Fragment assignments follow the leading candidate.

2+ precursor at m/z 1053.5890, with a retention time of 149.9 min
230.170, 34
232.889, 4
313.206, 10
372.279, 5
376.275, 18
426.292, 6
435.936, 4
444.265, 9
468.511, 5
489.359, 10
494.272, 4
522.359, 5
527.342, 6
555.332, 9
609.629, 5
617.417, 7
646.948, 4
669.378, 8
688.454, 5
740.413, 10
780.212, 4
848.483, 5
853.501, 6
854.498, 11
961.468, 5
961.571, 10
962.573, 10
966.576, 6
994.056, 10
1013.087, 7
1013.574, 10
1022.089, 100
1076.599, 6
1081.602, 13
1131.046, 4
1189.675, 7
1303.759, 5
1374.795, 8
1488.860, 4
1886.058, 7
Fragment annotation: 376.275 [y1+ +K(tmt)] | 489.359 [y2+ +L] | 617.417 [y3+ +Q] | 688.454 [y4+ +A] | 848.483 [y5+ +C(cam)] | 961.571 [y6+ +L] | 1076.599 [y7+ +D] | 1189.675 [y8+ +L] | 426.292 [b2-CH4SO+] | 555.332 [b3-CH4SO+] | 669.378 [b4-CH4SO+] | 740.413 [b5-CH4SO+] | 853.501 [b6-CH4SO+] | 966.576 [b7-CH4SO+] | 1081.602 [b8-CH4SO+] | 230.170 [whole tag] | 962.573 [y6+ iso1]
Rank 1: (tmt)-M(ox)IENAILDLC(cam)AQLK(tmt)
Confidence: almost certain, 99%
Chemical formula: C86[13C]8H162N20[15N]2O27S2
Precursor mass error: +0.2 ppm
From protein: Acyl-coenzyme A oxidase (ACOX3, A0ABI7Z2U2)
Residues: 621-634
Measured neutral mass: 2105.163 Da

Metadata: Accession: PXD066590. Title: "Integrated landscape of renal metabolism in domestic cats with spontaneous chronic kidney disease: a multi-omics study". Sampled organism(s): Felis catus. Sample details: material: kidney cortex. Digestion enzyme: trypsin. Tandem mass spectra were obtained on Orbitrap Fusion Lumos.